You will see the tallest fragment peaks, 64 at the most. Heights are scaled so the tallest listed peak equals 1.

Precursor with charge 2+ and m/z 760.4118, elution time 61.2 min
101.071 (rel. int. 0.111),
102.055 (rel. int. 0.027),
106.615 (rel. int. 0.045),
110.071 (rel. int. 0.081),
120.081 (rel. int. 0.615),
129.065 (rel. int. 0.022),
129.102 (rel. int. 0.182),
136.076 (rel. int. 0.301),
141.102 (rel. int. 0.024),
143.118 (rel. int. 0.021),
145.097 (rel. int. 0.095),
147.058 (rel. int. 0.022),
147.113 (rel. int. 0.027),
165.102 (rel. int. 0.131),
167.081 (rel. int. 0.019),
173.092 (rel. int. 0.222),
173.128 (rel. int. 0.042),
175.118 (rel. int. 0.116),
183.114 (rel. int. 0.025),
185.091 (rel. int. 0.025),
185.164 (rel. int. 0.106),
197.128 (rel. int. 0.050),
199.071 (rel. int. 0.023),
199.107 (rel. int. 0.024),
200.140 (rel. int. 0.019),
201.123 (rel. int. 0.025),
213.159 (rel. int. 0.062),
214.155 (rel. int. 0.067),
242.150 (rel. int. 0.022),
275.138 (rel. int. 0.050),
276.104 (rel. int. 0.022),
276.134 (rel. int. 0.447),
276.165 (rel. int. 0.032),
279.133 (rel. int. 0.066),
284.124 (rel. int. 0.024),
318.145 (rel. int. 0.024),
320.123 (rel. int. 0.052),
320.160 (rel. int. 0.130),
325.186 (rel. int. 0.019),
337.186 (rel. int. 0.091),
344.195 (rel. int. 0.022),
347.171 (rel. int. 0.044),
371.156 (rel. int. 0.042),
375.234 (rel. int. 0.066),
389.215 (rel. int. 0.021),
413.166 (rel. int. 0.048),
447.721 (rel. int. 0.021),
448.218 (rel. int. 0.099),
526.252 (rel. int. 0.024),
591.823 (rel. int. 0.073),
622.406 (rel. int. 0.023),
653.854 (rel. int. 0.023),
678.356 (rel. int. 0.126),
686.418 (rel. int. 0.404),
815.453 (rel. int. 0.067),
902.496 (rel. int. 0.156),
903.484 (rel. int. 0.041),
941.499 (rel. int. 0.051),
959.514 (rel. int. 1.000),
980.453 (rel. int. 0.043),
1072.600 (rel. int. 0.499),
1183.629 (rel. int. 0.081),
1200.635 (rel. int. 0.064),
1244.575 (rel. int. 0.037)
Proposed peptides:
1) TAFQIGSEPTIVTR, confident, 99%
Modified residues: none
Formula: C67H110N18O22
Calculated monoisotopic mass: 1518.8042 Da
Matched intensity: 72%
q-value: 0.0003
Order not fixed by the main ion series: T1-A2, P9-I11
Fragment ions:
101.071 → imm. Q
102.055 → imm. E
120.081 → imm. F
145.097 → a2
173.092 → b2
173.128 → internal VT-CO
175.118 → y1
183.114 → internal VT-H2O
185.164 → internal IV-CO
199.107 → internal PT
201.123 → internal VT
213.159 → internal IV
214.155 → internal QI-CO
242.150 → internal QI
276.134 → internal FQ
276.165 → y2
320.160 → b3
347.171 → internal AFQ
371.156 → internal GSEP
375.234 → y3
389.215 → internal FQI
448.218 → b4
591.823 → y11-H2O++
686.418 → y6
815.453 → y7
902.496 → y8
941.499 → y9-H2O
959.514 → y9
1072.600 → y10
1183.629 → y11-NH3

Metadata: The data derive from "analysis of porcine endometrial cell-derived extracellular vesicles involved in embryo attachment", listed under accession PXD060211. Species of origin: Sus scrofa domesticus. Sample details: strain: primary endometrial cells; material: extracellular vesicles from cell culture medium; medium: DMEM without fetal bovine serum. Proteolysis: trypsin. What were the spectra measured on? Q Exactive.